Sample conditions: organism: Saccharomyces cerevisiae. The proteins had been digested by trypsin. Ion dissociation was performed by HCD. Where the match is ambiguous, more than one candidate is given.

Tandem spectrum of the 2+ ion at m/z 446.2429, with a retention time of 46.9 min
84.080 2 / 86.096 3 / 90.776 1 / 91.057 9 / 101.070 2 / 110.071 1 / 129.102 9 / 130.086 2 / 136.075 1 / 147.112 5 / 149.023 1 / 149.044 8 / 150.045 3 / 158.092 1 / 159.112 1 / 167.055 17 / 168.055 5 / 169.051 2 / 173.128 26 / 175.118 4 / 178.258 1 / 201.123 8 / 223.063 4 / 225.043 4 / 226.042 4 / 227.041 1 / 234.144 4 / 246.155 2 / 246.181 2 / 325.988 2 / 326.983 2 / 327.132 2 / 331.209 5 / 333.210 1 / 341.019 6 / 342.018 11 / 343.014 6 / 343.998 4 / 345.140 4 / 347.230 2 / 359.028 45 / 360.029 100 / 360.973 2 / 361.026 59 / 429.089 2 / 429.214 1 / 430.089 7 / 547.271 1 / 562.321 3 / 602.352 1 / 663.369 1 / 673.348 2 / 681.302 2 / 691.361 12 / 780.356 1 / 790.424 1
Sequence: TVESQISK
Est. probability: 0.99
Modifications: none | Precursor mass error: +0.4 ppm | Share of listed intensity explained: 19% | Bond coverage: 6 of 7 | Precursor neutral mass: 890.471 Da | Order not shown by the fragments: S4-Q5
Peak assignments:
| m/z | ion |
|---|---|
| 147.112 | y1 |
| 234.144 | y2 |
| 347.230 | y3 |
| 562.321 | y5 |
| 691.361 | y6 |
| 790.424 | y7 |
| 201.123 | b2 |
| 129.102 | y1-H2O |
| 130.086 | y1-NH3 |
| 673.348 | y6-H2O |
| 173.128 | a2 |
| 84.080 | imm. K-NH3 |
| 86.096 | imm. L/I |
| 101.070 | imm. Q |